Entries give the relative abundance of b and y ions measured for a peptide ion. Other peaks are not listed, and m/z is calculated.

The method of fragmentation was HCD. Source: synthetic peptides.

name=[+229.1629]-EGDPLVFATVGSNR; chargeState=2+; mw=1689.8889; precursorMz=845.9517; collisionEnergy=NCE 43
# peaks
175.119 = 0.210 = y1
289.162 = 0.040 = y2
359.213 = 0.190 = b1
376.194 = 0.020 = y3
416.234 = 0.110 = b2
433.215 = 0.060 = y4
531.261 = 1.000 = b3
628.314 = 0.100 = b4
633.331 = 0.050 = y6
704.369 = 0.060 = y7
741.398 = 0.290 = b5
840.466 = 0.180 = b6
851.437 = 0.100 = y8
950.505 = 0.050 = y9
987.535 = 0.050 = b7
1058.572 = 0.030 = b8
1063.589 = 0.020 = y10
1160.642 = 0.540 = y11
1332.691 = 0.030 = y13

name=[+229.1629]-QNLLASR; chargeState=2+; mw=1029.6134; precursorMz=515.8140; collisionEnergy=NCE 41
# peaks
175.119 = 1.000 = y1
262.151 = 0.080 = y2
333.188 = 0.070 = y3
358.229 = 0.220 = b1
446.272 = 0.070 = y4
472.272 = 0.580 = b2
559.356 = 0.060 = y5
585.356 = 0.560 = b3
673.399 = 0.170 = y6
698.440 = 0.330 = b4
769.477 = 0.130 = b5

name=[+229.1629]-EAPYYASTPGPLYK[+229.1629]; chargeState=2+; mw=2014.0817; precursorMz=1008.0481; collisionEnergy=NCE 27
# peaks
359.213 = 0.250 = b1
376.276 = 0.270 = y1
430.250 = 0.570 = b2
527.303 = 0.030 = b3
539.339 = 0.130 = y2
690.366 = 0.130 = b4
749.476 = 0.110 = y4
793.427 = 0.080 = y12^2
806.497 = 0.080 = y5
828.945 = 0.080 = y13^2
853.429 = 0.180 = b5
903.550 = 1.000 = y6
924.466 = 0.220 = b6
1004.598 = 0.130 = y7
1011.498 = 0.170 = b7
1091.630 = 0.200 = y8
1112.546 = 0.390 = b8
1162.667 = 0.150 = y9
1266.620 = 0.040 = b10
1325.730 = 0.090 = y10
1476.757 = 0.030 = b12
1585.846 = 0.200 = y12
1639.821 = 0.020 = b13
1656.883 = 0.040 = y13

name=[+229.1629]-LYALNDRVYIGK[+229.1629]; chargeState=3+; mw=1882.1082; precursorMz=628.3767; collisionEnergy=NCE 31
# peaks
343.254 = 0.300 = b1
376.276 = 0.100 = y1
433.297 = 0.480 = y2
482.811 = 1.000 = y6^2
506.318 = 0.130 = b2
538.309 = 0.420 = b7^2
540.324 = 0.040 = y7^2
546.381 = 0.260 = y3
577.355 = 0.180 = b3
587.843 = 0.060 = b8^2
597.346 = 0.040 = y8^2
653.888 = 0.080 = y9^2
669.374 = 0.050 = b9^2
689.406 = 0.150 = y10^2
690.439 = 0.170 = b4
709.445 = 0.340 = y4
725.916 = 0.040 = b10^2
754.427 = 0.040 = b11^2
770.938 = 0.610 = y11^2
804.482 = 0.100 = b5
808.513 = 0.290 = y5
919.509 = 0.490 = b6

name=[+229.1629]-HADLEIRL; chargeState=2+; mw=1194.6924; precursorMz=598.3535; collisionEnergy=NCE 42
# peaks
132.102 = 0.030 = y1
288.203 = 0.700 = y2
333.692 = 0.100 = b4^2
367.229 = 0.390 = b1
398.214 = 0.130 = b5^2
401.287 = 0.640 = y3
438.266 = 0.190 = b2
530.330 = 0.460 = y4
532.806 = 0.040 = b7^2
553.293 = 1.000 = b3
643.414 = 0.520 = y5
666.377 = 0.310 = b4
758.441 = 0.070 = y6
795.420 = 0.630 = b5
829.478 = 0.170 = y7
908.504 = 0.090 = b6

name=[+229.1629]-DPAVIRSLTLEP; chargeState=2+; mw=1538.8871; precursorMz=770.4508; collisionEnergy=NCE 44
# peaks
116.071 = 0.240 = y1
345.197 = 1.000 = b1
441.274 = 0.070 = b6^2
442.250 = 0.050 = b2
484.790 = 0.040 = b7^2
513.287 = 0.220 = b3
591.856 = 0.040 = b9^2
612.355 = 0.490 = b4
648.398 = 0.040 = b10^2
712.919 = 0.060 = b11^2
725.440 = 0.150 = b5
815.462 = 0.030 = y7
1027.615 = 0.020 = y9
1081.657 = 0.050 = b8
1098.652 = 0.140 = y10
1195.704 = 0.460 = y11